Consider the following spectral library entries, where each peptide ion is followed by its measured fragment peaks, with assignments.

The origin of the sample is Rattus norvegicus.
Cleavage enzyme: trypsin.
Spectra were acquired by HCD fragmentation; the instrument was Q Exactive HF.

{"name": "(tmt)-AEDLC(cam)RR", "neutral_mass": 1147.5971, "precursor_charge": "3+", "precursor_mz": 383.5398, "peak_list": [[102.0557,120,"imm. E"],[110.0717,875],[112.0873,293,"imm. R-NH3"],[115.0871,60],[116.0709,52],[120.0813,88],[133.0435,82,"imm. C(cam)"],[136.0762,130],[156.0755,43],[158.0923,79,"y1-NH3"],[166.1140,35,"y2 2+"],[175.0917,36],[175.1190,604,"y1"],[175.1563,41],[197.6036,65],[201.1239,38],[216.8439,414],[230.1704,474,"tag ion"],[237.6171,36,"y3-NH3 2+"],[246.1283,50,"y3 2+"],[248.1807,380],[257.1409,44],[257.1685,124],[272.1724,85],[273.2128,59,"a1"],[285.1352,76],[287.1916,45],[288.2030,54],[294.1586,77,"y4-NH3 2+"],[301.2089,120,"b1"],[302.6321,46],[302.6713,999,"y4 2+"],[304.3116,69],[314.1943,94,"y2-NH3"],[331.2190,52,"y2"],[351.2316,165],[353.2079,72],[359.2116,130],[360.1859,104,"y5 2+"],[374.7228,38],[376.2762,289],[385.1949,42],[395.2067,48],[402.2599,44,"a2"],[425.2643,45],[430.2487,220,"b2"],[448.2323,59],[474.2234,348,"y3-NH3"],[487.7396,44],[495.7422,59],[496.2527,97],[496.7522,236],[513.3299,39],[545.2773,964,"b3"],[555.3041,40],[556.3260,44],[558.2661,74],[587.3115,58,"y4-NH3"],[609.3331,69],[610.3502,39],[658.3637,41,"b4"],[702.3376,50,"y5-NH3"],[822.3449,43],[835.3892,50]]}
Probability correct: 99%

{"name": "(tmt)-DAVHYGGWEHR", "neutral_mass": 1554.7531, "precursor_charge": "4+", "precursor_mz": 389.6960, "peak_list": [[102.0553,85,"imm. E"],[110.0717,999,"imm. H"],[112.0872,33,"imm. R-NH3"],[120.0811,30],[132.0809,47],[136.0759,294,"imm. Y"],[156.5931,95,"y2 2+"],[158.0925,45,"y1-NH3"],[159.0918,228,"imm. W"],[170.0605,50],[175.1191,294,"y1"],[212.1096,37,"y3-H2O 2+"],[218.5622,82],[218.5885,57],[221.0923,37,"YG internal"],[227.1422,256],[230.1708,151,"tag ion"],[232.6266,30],[241.1399,390],[248.1809,273],[262.6614,56],[273.1363,58,"HY-CO internal"],[276.6585,190],[278.1155,31,"YGG internal"],[287.1319,49],[301.1301,53,"HY internal"],[312.1783,369,"y2"],[312.6875,33],[312.8692,35],[326.6845,130,"b4 2+"],[329.2411,37],[344.2145,171],[345.1963,119,"b1"],[363.1884,73],[371.1765,51,"y6 2+"],[376.2768,50],[416.2346,286,"b2"],[420.2753,68],[423.2097,66,"y3-H2O"],[441.2204,137,"y3"],[453.2773,52],[464.2453,56],[465.2385,78,"b7 2+"],[468.2993,65],[468.8009,488],[476.3071,34],[481.2725,299],[487.3077,82,"a3"],[492.2653,96],[504.3195,167],[515.3038,388,"b3"],[539.8353,41],[552.3102,41],[563.3055,34],[592.3652,34],[621.3498,49],[623.3534,49],[624.3595,52],[652.3646,56,"b4"],[684.3206,33,"y5"],[689.4172,59],[741.3428,120,"y6"],[778.4615,43],[779.4703,57]]}
Probability correct: 99%

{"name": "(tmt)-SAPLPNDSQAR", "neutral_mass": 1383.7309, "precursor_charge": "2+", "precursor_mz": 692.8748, "peak_list": [[101.0714,61,"imm. Q"],[107.9674,98],[110.0717,57],[112.0878,66,"imm. R-NH3"],[158.0926,86,"y1-NH3"],[173.1510,59],[175.1190,468,"y1"],[175.1563,76],[176.1599,85],[188.1605,45],[216.0982,50,"SQ internal"],[216.7281,281],[216.7547,200],[229.1297,106,"y2-NH3"],[230.1707,683,"tag ion"],[248.1815,119],[289.2066,115,"a1"],[301.2116,43],[304.3015,77],[317.2023,456,"b1"],[327.1317,88,"PND internal"],[360.1997,57],[360.2434,221,"a2"],[376.2775,76],[388.2395,734,"b2"],[461.2476,903,"y4"],[485.2897,78,"b3"],[570.3834,113,"a4"],[598.3766,571,"b4"],[628.3821,319],[629.3826,658],[637.8389,68],[638.8373,80],[656.3582,49],[659.3687,274],[660.3724,999],[664.3500,65],[674.3707,88],[678.3644,65],[683.3545,76],[683.8653,215,"parent-H2O 2+"],[684.3611,216,"parent-NH3 2+"],[727.3284,44],[770.3477,49,"y7-NH3"],[787.3715,271,"y7"],[816.4164,57],[915.4608,48],[924.4987,393,"b7"],[997.5099,741,"y9"],[1011.5294,63,"b8"],[1041.8243,48],[1068.5457,203,"y10"],[1139.5878,71,"b9"],[1155.5695,135],[1162.6034,52],[1163.5873,45],[1164.6082,54],[1209.5881,56],[1210.6063,99],[1225.6051,53],[1226.6073,181],[1227.6140,439],[1231.6085,98],[1257.6088,46]]}
Probability correct: 99%

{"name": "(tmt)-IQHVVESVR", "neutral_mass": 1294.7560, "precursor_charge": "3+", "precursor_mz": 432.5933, "peak_list": [[101.0714,22,"imm. Q"],[110.0717,999,"imm. H"],[112.0873,24,"imm. R-NH3"],[115.0868,21],[116.0714,25],[136.0761,40],[140.0818,20],[158.0927,75,"y1-NH3"],[159.1130,19,"SV-CO internal"],[171.1491,58],[175.1191,226,"y1"],[187.1080,28,"SV internal"],[209.1393,28],[217.8015,19],[218.1943,26],[221.1033,80],[229.1190,23,"VE internal"],[230.1709,115,"tag ion"],[237.1683,18],[248.1808,45],[257.1608,39,"y2-NH3"],[282.1782,34],[282.6926,19],[290.6920,210],[292.6904,21],[298.1407,33,"VES-H2O internal"],[304.6898,291,"b3 2+"],[315.2606,56,"a1"],[316.1512,31,"VES internal"],[340.2260,43],[343.2544,177,"b1"],[344.1935,42,"y3-NH3"],[354.2239,53,"b4 2+"],[360.2819,42],[361.2198,148,"y3"],[376.2753,88],[397.2089,19],[413.2324,19,"y7 2+"],[430.2891,27],[443.3184,47,"a2"],[447.3145,54],[470.3109,23],[471.3136,712,"b2"],[472.2520,20,"y4-H2O"],[473.2446,18],[473.3279,91],[490.2626,245,"y4"],[502.2828,38],[505.3198,19],[515.3017,21],[529.3577,33],[580.3783,88,"a3"],[585.3824,23],[589.3310,650,"y5"],[608.3731,343,"b3"],[616.3484,22],[644.3411,27],[688.3995,200,"y6"],[692.4135,19],[709.4078,44],[711.4139,26],[713.3748,42],[714.4222,31],[825.4579,19,"y7"]]}
Probability correct: 99%